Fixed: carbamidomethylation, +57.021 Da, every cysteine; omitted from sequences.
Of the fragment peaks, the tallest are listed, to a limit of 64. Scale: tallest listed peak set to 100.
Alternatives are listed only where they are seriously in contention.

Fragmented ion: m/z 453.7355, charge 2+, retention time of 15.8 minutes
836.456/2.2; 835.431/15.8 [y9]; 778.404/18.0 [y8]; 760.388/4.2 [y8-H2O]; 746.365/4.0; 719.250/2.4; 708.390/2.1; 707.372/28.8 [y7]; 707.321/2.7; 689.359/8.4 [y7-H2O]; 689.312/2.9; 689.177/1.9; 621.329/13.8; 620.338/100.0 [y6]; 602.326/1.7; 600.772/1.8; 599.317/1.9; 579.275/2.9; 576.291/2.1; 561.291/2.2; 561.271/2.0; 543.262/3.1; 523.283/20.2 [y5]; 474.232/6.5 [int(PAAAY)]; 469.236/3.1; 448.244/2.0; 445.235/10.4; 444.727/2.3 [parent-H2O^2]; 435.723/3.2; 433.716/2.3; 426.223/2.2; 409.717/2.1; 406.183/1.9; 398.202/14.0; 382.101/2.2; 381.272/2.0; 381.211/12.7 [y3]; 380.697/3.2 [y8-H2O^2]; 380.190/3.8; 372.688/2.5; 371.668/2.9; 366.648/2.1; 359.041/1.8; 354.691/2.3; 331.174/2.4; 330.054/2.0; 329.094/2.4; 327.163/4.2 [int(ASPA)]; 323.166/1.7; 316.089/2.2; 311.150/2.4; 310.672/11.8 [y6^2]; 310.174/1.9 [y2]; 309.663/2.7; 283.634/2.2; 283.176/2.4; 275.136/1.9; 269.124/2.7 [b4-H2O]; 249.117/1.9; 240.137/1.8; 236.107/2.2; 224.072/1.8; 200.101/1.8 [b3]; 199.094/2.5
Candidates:
1. AGASPAAAYK (99%)
PTMs: none; Molecular formula: C40H63N11O13; Monoisotopic mass: 905.4607 Da; Intensity explained: 63%; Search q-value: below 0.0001; Source protein: Glutamate 5-kinase (proB, B8GYI6); Residues: 267-276

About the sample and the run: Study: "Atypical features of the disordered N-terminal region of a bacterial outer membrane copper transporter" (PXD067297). Organism of origin: Caulobacter vibrioides NA1000. Sample conditions: strain: NA1000; medium: PYE. Digest: trypsin. The data come from timsTOF Pro.